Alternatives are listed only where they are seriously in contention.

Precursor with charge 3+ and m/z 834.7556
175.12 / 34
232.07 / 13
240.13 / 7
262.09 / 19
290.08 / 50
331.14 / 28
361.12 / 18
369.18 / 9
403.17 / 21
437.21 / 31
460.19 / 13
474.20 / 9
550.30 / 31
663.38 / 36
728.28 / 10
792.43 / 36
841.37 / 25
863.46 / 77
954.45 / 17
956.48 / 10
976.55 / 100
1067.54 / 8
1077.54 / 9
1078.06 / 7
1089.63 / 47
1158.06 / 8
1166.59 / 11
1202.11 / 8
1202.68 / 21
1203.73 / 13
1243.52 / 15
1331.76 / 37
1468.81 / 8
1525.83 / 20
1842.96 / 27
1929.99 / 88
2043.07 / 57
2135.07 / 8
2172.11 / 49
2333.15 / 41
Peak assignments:
y1 +R 175.12
y3 +FD 437.21
y4 +L 550.30
y5 +L 663.38
y6 +E 792.43
y7 +A 863.46
y8 +L 976.55
y9 +I 1089.63
y11 +EL 1331.76
y12 +H 1468.81
y13 +G 1525.83
y16 +STE 1842.96
y17 +S 1929.99
y18 +L 2043.07
y19 +E 2172.11
b3 +VAC(cam) 331.14
b4 +E 460.19
y20-NH3²⁺ 1158.06
int AC(cam) 232.07
int C(cam)E-CO 262.09
int C(cam)E 290.08
int AC(cam)E 361.12
int C(cam)EL 403.17
int AC(cam)EL 474.20
Interpretation: VAC(cam)ELSSTEGHELILAELLFDR, 99%
Formula: C109H176N28O37S
Monoisotopic mass: 2501.2472 Da
Precursor mass error: -0.9 ppm
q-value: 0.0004

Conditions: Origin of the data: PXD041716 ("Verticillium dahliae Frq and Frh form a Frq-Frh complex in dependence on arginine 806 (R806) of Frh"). The sample was obtained from Verticillium dahliae JR2. The study tests whether the clock proteins Frq and Frh of the plant pathogenic fungus Verticillium dahliae form a complex, and whether this depends on arginine 806 of Frh. GFP pull-downs from strains expressing Frh-GFP or Frh(R806H)-GFP were compared with a wild-type control carrying free GFP, in three biological replicates. Experimental condition: strain: JR2; material: mycelium; medium: simulated xylem medium; time: 2 days; extract: GFP pull-down eluate. Digested with trypsin. Acquisition instrument: Q Exactive HF. Peaks come from MaxQuant's processed lists, in which most multiply charged fragments are given as 1+.